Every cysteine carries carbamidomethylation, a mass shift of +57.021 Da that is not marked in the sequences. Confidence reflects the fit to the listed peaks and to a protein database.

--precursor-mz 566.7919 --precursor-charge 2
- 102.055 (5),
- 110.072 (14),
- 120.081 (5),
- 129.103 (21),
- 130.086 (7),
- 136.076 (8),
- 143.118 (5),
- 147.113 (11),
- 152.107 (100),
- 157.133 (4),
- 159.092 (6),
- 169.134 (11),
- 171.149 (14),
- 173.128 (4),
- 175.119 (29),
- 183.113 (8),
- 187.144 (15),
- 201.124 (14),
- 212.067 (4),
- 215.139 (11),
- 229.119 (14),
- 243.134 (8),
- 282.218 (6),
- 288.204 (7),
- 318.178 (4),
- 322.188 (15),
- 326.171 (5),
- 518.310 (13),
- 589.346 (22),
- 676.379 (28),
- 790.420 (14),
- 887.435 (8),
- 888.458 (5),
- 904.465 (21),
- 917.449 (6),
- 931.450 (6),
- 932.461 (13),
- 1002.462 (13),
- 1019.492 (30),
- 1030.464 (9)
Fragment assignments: {"immonium F": 120.081, "y1": 175.119, "a2": 201.124, "b2": 229.119, "y2": 322.188, "y3": 518.310, "y4": 589.346, "y5": 676.379, "y6": 790.420, "y7-NH3": 887.435, "y7": 904.465, "y8-NH3": 1002.462, "y8": 1019.492}
Leading candidate: IDNNSAK(+68.03)FR (confident)
Mods: crotonylation on K7
Elemental formula: C49H77N15O16
Monoisotopic mass: 1131.5673 Da
Precursor error: +1.7 ppm
Backbone bonds with an ion: 8 of 8
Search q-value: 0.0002
Protein match: Protease 3 (ptrA, Q8X6M8)
Order taken from the database: none

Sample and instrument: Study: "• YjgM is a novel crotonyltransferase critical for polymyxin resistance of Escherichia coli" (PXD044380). Organism: Escherichia coli. Sample details: material: whole-cell protein; genotype: wild type; extract: crotonyl-lysine peptide enrichment. The protein sample was treated with trypsin for digestion. Instrument and fragmentation method: Q Exactive, HCD.